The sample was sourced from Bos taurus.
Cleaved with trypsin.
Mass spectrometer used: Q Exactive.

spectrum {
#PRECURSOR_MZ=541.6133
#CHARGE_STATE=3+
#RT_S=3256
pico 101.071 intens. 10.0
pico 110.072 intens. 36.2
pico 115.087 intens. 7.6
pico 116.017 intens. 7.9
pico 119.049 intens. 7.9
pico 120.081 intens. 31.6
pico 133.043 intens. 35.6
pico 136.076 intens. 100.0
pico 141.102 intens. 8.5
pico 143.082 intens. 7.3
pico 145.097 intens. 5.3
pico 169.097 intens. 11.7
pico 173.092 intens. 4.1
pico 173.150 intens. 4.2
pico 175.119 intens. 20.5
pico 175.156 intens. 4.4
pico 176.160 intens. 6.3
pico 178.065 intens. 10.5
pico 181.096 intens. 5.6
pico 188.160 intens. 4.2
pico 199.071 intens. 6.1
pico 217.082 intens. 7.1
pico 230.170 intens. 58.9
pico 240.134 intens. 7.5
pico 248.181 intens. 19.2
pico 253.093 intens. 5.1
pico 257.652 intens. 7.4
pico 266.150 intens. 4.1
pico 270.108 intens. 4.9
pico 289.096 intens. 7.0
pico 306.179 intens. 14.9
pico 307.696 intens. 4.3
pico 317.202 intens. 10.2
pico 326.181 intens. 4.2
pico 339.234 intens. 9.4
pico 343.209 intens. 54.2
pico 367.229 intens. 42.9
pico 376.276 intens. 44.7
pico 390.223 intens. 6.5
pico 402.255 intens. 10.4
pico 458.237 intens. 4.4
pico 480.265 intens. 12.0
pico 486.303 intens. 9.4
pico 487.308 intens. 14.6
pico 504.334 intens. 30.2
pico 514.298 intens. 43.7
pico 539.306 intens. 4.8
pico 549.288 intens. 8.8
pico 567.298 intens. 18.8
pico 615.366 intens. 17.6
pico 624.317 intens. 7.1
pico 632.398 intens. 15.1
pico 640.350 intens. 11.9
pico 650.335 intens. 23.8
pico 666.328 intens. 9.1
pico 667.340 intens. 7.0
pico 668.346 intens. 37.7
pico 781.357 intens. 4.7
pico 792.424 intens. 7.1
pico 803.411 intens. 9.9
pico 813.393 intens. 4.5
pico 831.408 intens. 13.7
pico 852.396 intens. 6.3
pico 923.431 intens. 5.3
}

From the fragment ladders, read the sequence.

In neutral form, the 3+ precursor at m/z 541.6133 has a mass of 1621.818 Da.

y ladder, starting at 19.018 for water plus a proton, read from the C-terminus:
y1 376.276: +357.258 = K(+229.16)
y2 504.334: +128.058 = Q
y3 632.398: +128.064 = Q
y4 792.424: +160.026 = C(+57.02)
Gap from the last y ion to MH+: 830.40 = residues not identified by this step

b ladder, starting at 1.007 for a proton, read from the N-terminus:
b1 317.202: +316.195 = S with the terminal +229.16
b2 480.265: +163.063 = Y
b3 567.298: +87.033 = S
b4 668.346: +101.048 = T
b5 831.408: +163.062 = Y

The assignment is [+229.1629]-SYSTYC[+57.0215]QQK[+229.1629], and calculation gives its mass as 1621.818 Da.

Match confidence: 99%
Peak identities: 376.276 -> y1+ | 504.334 -> y2+ | 632.398 -> y3+ | 792.424 -> y4+ | 317.202 -> b1+ | 480.265 -> b2+ | 567.298 -> b3+ | 668.346 -> b4+ | 831.408 -> b5+ | 487.308 -> y2-NH3+ | 615.366 -> y3-NH3+ | 549.288 -> b3-H2O+ | 650.335 -> b4-H2O+ | 813.393 -> b5-H2O+ | 539.306 -> a3+ | 640.350 -> a4+ | 803.411 -> a5+ | 101.071 -> imm(Q) | 133.043 -> imm(C(cam)) | 136.076 -> imm(Y) | 230.170 -> whole tag